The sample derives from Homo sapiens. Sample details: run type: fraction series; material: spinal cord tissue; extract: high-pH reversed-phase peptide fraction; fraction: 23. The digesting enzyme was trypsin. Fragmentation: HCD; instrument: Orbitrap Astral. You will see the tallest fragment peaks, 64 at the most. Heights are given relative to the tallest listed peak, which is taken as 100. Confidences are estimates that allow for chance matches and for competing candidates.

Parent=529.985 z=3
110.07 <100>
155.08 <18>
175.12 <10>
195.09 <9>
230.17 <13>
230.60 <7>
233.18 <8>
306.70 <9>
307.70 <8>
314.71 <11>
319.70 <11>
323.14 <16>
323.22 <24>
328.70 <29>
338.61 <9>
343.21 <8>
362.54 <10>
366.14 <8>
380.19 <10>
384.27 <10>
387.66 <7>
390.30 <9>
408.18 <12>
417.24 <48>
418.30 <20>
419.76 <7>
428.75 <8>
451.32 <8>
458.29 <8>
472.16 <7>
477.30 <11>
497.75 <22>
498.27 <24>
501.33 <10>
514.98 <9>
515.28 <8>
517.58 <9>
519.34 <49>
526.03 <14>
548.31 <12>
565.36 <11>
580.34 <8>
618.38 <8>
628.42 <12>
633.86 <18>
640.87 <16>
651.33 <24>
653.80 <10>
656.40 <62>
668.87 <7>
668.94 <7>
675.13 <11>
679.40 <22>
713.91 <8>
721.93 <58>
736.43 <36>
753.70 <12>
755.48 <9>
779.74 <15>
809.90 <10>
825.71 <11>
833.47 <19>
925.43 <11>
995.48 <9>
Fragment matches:
ion	m/z
y1 +K(tmtpro)	451.32
y2 +N	565.36
y4 +GG	679.40
y5 +G	736.43
y6 +P	833.47
y6++	417.24
b1 +(tmtpro)-I	418.30
b2 +T	519.34
b3 +H	656.40
b3++	328.70
b4 +V	755.48
b2-H2O	501.33
b3-H2O++	319.70
a1	390.30
PG internal	155.08
imm(H)	110.07
Peptide: (tmtpro)-ITHVPGGGNK(tmtpro)
Certainty: 99%
Other candidates: nothing close
Modifications: a TMTpro tag on the N-terminus and a TMTpro tag on K10; Matched intensity: 44%; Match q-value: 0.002; Source protein: Microtubule-associated protein tau (MAPT, P10636); Residues: 677-686; Taxon: Homo sapiens; Observed mass: 1586.933 Da; Order taken from the database: none